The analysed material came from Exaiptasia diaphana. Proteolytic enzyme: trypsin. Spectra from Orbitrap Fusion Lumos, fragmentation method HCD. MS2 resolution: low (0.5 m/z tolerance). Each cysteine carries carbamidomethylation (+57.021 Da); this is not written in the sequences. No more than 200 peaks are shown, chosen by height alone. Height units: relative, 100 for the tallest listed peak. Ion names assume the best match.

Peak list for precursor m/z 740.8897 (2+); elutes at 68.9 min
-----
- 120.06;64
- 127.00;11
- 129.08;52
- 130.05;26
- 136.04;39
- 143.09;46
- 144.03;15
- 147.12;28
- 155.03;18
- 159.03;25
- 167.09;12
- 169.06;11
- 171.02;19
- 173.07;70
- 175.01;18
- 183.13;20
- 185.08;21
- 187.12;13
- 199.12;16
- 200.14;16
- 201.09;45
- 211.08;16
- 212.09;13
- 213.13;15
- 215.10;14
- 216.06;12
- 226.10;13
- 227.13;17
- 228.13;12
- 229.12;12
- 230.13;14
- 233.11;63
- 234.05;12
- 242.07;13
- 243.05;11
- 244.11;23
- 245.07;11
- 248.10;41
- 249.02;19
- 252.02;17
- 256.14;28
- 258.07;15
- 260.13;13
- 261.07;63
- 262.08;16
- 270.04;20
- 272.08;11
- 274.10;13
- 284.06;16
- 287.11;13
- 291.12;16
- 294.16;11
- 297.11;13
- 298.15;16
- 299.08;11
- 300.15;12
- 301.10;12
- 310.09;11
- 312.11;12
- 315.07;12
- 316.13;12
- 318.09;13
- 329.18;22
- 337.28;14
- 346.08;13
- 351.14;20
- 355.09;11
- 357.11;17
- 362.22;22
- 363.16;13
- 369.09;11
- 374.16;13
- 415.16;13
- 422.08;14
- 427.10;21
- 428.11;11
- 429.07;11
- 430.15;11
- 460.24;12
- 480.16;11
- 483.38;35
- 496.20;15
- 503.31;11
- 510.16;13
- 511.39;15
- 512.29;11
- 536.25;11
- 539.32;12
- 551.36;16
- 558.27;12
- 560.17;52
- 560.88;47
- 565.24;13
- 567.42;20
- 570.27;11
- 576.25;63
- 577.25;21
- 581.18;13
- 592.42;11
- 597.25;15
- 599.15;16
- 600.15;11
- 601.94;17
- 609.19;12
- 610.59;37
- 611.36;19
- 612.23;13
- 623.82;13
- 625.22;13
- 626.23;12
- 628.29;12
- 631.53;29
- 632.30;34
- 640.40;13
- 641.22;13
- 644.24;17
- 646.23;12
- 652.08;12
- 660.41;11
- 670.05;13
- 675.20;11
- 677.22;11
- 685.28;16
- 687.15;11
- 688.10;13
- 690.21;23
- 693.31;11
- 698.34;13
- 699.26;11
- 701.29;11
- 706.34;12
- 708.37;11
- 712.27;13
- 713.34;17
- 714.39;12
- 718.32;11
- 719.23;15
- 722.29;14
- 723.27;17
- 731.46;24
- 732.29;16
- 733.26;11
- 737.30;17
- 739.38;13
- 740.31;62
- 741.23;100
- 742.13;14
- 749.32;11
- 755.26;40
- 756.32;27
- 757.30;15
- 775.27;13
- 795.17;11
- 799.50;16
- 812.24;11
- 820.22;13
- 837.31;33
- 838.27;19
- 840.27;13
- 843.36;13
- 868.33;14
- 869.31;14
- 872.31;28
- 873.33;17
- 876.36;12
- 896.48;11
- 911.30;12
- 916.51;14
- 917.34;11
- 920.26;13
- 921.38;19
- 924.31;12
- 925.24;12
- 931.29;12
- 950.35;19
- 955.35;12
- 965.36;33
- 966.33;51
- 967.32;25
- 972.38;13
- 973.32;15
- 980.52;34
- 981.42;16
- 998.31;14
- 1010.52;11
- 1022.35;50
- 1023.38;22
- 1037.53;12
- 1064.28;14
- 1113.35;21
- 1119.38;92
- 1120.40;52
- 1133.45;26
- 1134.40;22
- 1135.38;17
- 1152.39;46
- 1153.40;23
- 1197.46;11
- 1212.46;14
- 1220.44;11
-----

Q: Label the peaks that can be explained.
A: [(1119.38, "y11+"), (120.06, "Imm-F"), (261.07, "b2+"), (233.11, "a2+"), (1120.40, "y11+ iso1"), (560.17, "y11++"), (129.08, "y1-H2O+"), (1022.35, "y10+"), (248.10, "y2+"), (755.26, "y7+"), (483.38, "y9++"), (965.36, "y9+"), (147.12, "y1+"), (1023.38, "y10+ iso1"), (597.25, "y5+"), (868.33, "y8+"), (510.16, "y4+"), (346.08, "y3-NH3+"), (1220.44, "y12+")]

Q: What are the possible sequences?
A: LFTPGPLGTSFDTK
Posterior probability: 99%

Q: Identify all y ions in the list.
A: y1, y2, y4, y5, y7, y8, y9, y10, y11 and y12.

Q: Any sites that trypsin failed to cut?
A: The peptide contains none.